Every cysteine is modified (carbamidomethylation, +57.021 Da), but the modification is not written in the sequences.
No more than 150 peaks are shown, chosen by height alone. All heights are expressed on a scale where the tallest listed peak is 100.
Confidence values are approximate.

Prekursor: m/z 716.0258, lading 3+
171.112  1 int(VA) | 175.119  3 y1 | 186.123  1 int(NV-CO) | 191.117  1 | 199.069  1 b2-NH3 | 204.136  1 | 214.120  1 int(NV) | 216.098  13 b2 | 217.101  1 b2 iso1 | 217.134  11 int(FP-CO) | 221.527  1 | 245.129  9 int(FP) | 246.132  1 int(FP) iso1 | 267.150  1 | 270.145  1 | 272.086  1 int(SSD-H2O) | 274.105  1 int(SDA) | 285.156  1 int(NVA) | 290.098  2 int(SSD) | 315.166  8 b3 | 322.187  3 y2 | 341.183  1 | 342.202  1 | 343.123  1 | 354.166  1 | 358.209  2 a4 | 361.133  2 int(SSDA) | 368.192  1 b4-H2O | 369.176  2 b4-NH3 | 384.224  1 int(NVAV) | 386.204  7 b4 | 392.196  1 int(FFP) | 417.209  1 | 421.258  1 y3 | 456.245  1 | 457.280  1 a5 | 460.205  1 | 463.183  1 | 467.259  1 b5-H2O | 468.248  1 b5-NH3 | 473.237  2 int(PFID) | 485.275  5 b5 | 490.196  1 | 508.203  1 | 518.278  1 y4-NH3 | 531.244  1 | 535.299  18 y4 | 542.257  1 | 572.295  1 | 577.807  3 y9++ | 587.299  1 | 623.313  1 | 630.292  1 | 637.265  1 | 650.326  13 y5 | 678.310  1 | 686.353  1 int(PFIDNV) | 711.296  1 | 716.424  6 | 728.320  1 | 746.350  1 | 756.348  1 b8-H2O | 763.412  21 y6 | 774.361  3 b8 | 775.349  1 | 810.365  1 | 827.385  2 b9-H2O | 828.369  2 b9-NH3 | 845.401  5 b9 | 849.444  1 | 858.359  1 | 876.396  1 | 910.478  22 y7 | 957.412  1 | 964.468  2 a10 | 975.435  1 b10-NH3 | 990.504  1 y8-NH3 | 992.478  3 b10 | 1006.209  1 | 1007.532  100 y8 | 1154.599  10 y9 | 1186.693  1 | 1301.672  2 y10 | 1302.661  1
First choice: TNVAVSSDAFFPFIDNVFR
Match confidence: 99%
PTMs: none
Chemical formula: C100H144N24O29
Precursor error: +1.1 ppm
Share of listed intensity explained: 91%
Cleavages seen: 15 of 18
From protein: MGS-like domain-containing protein (BJF96_g4752, A0A2J8CVR0)
Species: Verticillium dahliae
Measured neutral mass: 2145.056 Da

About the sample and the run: The origin of the sample is Verticillium dahliae JR2. The sample: strain: JR2; material: mycelium; medium: simulated xylem medium; time: 2 days; extract: GFP pull-down eluate. Digested with trypsin. The peptides were measured on Q Exactive HF. The software merged each recognised isotope cluster into one peak at charge 1.